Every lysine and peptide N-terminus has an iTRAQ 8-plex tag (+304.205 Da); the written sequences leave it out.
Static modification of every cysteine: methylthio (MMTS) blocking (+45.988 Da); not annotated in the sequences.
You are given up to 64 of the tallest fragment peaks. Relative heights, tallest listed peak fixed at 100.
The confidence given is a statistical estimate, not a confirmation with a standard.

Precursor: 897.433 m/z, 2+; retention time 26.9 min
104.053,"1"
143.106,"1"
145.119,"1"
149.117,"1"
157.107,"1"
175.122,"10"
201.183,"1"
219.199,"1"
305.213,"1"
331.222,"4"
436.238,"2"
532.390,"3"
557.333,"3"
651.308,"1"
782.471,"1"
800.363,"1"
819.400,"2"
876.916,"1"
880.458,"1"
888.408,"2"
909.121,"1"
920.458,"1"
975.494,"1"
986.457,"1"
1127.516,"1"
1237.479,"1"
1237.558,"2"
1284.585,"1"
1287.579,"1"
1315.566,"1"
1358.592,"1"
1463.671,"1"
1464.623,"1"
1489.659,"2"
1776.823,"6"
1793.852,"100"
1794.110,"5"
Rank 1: MGPSGGEGMEPERR, high, 90%
Monoisotopic mass: 1792.8503 Da | Protein match: LIM and SH3 domain protein 1 (LASP1, Q14847) | Organism: Homo sapiens | Neutral mass: 1792.851 Da | Order not shown by the fragments: M1-G2, P3-E7, G8-E10, P11-E12
Labelled peaks: [(104.053, "immonium M"), (175.122, "y1"), (331.222, "y2"), (557.333, "y4"), (651.308, "y12++"), (800.363, "y6-NH3"), (920.458, "b7"), (986.457, "y8-NH3"), (1237.558, "b10"), (1284.585, "y12-NH3"), (1463.671, "b12")]

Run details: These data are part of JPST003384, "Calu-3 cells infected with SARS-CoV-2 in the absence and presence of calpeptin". The origin of the sample is Homo sapiens. Sample details: strain: Calu-3; material: cells. Proteolysis: trypsin. What were the spectra measured on? TripleTOF 5600.